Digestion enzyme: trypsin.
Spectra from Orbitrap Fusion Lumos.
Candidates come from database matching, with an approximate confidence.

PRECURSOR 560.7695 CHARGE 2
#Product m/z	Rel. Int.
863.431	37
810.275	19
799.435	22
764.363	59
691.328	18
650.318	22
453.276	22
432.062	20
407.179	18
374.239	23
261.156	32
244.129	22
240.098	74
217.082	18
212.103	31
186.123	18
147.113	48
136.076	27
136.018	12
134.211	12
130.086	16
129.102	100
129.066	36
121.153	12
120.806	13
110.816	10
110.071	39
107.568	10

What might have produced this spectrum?
EQVNEM[Oxidation]INK
Estimated confidence: 99%
Competing matches: none found

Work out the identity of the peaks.
129.10 is y1-H2O; 130.09 is y1-NH3; 147.11 is y1; 240.10 is b2-H2O; 244.13 is y2-NH3; 261.16 is y2; 374.24 is y3; 650.32 is y5; 764.36 is y6; 799.44 is y7-CH4SO; 863.43 is y7